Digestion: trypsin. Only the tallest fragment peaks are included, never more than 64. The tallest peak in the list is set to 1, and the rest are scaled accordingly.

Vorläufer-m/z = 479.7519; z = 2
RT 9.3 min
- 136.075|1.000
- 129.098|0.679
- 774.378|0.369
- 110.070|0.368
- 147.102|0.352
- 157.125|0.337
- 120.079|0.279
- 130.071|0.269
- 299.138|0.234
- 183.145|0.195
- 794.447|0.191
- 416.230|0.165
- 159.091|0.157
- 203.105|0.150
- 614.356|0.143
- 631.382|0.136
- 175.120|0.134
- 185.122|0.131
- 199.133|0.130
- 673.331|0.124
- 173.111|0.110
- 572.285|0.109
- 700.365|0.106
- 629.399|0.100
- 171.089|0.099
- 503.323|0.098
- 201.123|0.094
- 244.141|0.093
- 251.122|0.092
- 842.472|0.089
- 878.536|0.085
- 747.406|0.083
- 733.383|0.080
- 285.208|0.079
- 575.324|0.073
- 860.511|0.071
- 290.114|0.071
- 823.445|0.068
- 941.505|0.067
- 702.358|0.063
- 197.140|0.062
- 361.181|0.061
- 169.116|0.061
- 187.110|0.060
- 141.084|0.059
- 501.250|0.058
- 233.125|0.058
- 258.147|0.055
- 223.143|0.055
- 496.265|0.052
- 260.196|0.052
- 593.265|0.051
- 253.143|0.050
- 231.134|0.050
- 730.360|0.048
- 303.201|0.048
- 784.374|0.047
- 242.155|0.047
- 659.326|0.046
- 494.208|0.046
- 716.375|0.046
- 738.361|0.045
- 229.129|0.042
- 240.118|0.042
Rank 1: AITTAYYR
Certainty: 0.99
Molecular formula: C44H67N11O13
Error: -2.8 ppm
Measured neutral mass: 957.489 Da
Residues whose order the peaks leave open: A1-I2
Identified fragments:
  136.075 imm. Y
  175.120 y1
  501.250 y3
  572.285 y4
  673.331 y5
  774.378 y6
  784.374 b7